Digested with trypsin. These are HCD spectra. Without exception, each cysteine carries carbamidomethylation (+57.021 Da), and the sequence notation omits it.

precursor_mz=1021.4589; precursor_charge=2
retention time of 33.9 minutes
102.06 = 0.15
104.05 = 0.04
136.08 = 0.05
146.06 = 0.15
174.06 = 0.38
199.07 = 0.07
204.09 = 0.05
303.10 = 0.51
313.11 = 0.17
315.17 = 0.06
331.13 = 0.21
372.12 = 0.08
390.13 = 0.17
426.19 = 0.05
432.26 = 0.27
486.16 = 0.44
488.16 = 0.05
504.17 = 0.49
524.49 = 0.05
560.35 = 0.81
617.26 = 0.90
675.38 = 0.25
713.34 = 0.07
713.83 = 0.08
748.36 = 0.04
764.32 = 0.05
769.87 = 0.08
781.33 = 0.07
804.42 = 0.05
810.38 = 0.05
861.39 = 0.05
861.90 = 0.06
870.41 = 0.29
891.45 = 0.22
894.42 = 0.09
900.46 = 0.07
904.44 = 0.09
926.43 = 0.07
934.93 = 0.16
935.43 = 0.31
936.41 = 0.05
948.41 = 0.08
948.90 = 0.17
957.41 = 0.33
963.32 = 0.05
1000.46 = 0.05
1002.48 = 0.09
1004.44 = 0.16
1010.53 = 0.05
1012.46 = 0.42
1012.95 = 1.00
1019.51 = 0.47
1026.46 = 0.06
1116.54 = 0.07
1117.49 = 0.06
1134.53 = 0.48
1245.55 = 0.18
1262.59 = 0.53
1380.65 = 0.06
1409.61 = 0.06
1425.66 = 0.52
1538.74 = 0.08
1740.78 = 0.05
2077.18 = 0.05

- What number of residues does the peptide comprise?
  A total of 16 residues.

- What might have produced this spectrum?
  [Acetyl]-MESNLYQDQSEDKREK 99%

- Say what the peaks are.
  m/z 102.06: imm. E
m/z 104.05: imm. M
m/z 136.08: imm. Y
m/z 146.06: a1
m/z 174.06: b1
m/z 303.10: b2
m/z 313.11: ESN-18 internal
m/z 331.13: ESN internal
m/z 372.12: b3-18
m/z 390.13: b3
m/z 432.26: y3
m/z 486.16: b4-18
m/z 504.17: b4
m/z 560.35: y4
m/z 617.26: b5
m/z 675.38: y5
m/z 713.34: y11^2
m/z 713.83: y11^2 isotope
m/z 769.87: y12^2
m/z 804.42: y6
m/z 861.90: y14-17^2
m/z 870.41: y14^2
m/z 891.45: y7
m/z 926.43: y15-17^2
m/z 934.93: y15^2
m/z 948.41: b15^2
m/z 948.90: b15^2 isotope
m/z 1002.48: y8-17
m/z 1012.46: precursor-18^2
m/z 1012.95: precursor-17^2
m/z 1019.51: y8
m/z 1116.54: y9-18
m/z 1134.53: y9
m/z 1262.59: y10
m/z 1425.66: y11
m/z 1538.74: y12

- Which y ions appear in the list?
  y3, y4, y5, y6, y7, y8, y9, y10, y11, y12, y14 and y15.

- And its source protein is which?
  Small integral membrane protein 24 (SMIM24, O75264), residues 71 to 86.

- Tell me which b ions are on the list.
  b1, b2, b3, b4, b5 and b15.